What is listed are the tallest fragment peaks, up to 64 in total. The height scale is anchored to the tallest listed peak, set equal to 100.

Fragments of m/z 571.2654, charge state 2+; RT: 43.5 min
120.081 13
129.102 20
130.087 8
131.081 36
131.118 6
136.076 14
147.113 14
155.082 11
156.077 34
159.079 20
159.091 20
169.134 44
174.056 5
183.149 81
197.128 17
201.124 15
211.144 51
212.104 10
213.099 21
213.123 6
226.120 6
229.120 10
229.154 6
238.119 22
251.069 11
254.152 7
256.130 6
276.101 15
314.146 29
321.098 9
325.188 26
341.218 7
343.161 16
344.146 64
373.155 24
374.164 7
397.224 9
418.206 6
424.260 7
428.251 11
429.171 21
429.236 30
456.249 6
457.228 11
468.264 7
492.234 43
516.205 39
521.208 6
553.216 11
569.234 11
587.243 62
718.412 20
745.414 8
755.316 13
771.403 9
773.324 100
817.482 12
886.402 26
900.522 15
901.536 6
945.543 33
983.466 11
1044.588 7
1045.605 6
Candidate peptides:
1. GTPLWASN(deam)TGH, 0.99
Modifications: deamidation on N8; Chemical formula: C50H72N14O17; Mass error: -3.3 ppm; Cleavages seen: 9 of 10; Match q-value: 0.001; Source protein: DNA, SC005 (AO090005000502, Q2USA8); Position in protein: 104-114; Order not fixed by the main ion series: G1-T2
Annotation: 156.077 -> y1; 213.099 -> y2; 314.146 -> y3; 429.171 -> y4; 516.205 -> y5; 587.243 -> y6; 773.324 -> y7; 886.402 -> y8; 983.466 -> y9; 492.234 -> y9++; 159.079 -> b2; 256.130 -> b3; 569.234 -> y6-H2O; 755.316 -> y7-H2O; 238.119 -> b3-H2O; 131.081 -> a2; 183.149 -> PL-CO internal; 211.144 -> PL internal; 397.224 -> PLW internal; 468.264 -> PLWA internal; 159.091 -> imm(W)

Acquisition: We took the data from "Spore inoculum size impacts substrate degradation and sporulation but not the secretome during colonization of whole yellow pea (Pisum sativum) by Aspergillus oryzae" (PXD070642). The study covers Lathyrus oleraceus and Aspergillus oryzae RIB40. Sample details: material: aqueous extract of colonized pea; time: 7 days; medium: whole yellow pea (solid-state fermentation). The digest was prepared with trypsin. Tandem mass spectra were obtained on Orbitrap Exploris 480.